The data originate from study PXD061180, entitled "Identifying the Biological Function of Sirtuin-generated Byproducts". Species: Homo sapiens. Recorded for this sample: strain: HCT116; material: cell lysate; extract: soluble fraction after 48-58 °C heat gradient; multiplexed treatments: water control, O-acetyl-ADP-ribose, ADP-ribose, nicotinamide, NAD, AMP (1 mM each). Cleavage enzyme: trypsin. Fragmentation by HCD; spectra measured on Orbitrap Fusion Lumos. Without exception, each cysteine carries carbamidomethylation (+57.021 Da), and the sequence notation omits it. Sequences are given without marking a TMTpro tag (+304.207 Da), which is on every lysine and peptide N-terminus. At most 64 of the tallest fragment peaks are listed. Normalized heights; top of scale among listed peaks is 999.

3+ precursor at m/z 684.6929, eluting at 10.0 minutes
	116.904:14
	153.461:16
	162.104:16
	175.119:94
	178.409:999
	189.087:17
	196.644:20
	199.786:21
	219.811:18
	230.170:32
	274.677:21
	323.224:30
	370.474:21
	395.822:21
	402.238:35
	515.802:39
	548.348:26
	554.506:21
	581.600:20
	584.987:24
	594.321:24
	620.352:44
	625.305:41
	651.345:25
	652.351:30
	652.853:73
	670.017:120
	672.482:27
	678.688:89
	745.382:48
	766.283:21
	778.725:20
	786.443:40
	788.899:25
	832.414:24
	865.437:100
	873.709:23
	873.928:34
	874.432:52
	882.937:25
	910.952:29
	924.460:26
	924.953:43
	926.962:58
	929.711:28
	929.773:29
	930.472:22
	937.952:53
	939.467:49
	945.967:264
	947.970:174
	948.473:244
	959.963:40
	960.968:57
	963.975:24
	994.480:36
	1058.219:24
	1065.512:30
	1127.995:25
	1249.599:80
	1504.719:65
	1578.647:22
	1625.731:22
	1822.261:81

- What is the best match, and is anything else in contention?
  * SRPGTPSAEGGSTSSTLR 99%

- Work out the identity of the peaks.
  y1 = 175.119, y9 = 865.437, y10 = 994.480, y11 = 1065.512, y13 = 1249.599, y13 2+ = 625.305, y16 = 1504.719, b2 = 548.348, b2 2+ = 274.677, b5 2+ = 402.238, b9 2+ = 594.321, b11 2+ = 651.345, b13 2+ = 745.382, b14 2+ = 788.899, b15 2+ = 832.414, b16 2+ = 882.937, b5-NH3 = 786.443, b16-H2O 2+ = 873.928, b16-NH3 2+ = 874.432, b17-H2O 2+ = 930.472, parent-H2O 3+ = 678.688

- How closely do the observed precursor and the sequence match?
  0.0 ppm, based on a calculated m/z of 684.6929.

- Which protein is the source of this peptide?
  General transcription factor IIF subunit 1 (GTF2F1, P35269), residues 385 to 402.